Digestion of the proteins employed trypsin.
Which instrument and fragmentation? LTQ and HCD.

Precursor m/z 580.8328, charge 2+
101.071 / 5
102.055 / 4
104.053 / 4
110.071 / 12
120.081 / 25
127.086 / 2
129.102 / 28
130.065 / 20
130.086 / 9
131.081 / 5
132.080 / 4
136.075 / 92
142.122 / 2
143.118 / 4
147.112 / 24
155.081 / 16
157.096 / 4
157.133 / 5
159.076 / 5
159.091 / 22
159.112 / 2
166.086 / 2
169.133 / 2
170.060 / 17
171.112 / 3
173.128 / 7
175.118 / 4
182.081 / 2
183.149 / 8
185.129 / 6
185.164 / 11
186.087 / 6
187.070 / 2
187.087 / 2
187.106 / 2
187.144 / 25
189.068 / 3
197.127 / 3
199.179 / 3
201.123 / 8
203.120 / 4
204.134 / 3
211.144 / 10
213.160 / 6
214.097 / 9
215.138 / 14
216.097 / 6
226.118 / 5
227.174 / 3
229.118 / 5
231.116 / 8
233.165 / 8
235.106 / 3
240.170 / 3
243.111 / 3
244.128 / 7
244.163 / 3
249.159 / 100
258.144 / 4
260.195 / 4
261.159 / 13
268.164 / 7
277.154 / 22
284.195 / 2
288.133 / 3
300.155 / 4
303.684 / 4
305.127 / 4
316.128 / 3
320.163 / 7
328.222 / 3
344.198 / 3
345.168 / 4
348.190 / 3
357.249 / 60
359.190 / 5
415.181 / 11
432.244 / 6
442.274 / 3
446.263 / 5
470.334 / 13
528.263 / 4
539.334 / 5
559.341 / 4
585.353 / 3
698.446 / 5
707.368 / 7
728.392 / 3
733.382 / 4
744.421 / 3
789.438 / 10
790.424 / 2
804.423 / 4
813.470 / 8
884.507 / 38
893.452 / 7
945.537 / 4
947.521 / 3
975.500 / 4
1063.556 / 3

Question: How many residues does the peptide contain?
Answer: The peptide is 10 residues long.

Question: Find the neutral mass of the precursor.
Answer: Neutral mass = 2 × (m/z − 1.00728) = 1159.651 Da.

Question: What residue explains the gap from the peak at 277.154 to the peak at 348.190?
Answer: The gap comes to 71.036. The residue that fits is alanine (A), residue mass 71.037.

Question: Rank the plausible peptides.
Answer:
1. YIADLDIPIK, probability 0.99

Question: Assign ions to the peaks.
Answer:
129.102,y1-H2O
130.086,y1-NH3
136.075,imm. Y
147.112,y1
157.133,IA-CO internal
159.076,AD-CO internal
183.149,IP-CO internal
185.129,IA internal
187.070,AD internal
201.123,DL-CO internal
211.144,IP internal
229.118,DL internal
249.159,a2
260.195,y2
277.154,b2
300.155,IAD internal
348.190,b3
357.249,y3
415.181,ADLD internal
470.334,y4
585.353,y5
698.446,y6
813.470,y7
884.507,y8

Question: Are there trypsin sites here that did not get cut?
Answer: Missed cleavages: none.

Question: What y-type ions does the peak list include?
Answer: y1, y2, y3, y4, y5, y6, y7 and y8.

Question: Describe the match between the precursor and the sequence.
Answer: +1.9 ppm, based on a calculated m/z of 580.8317.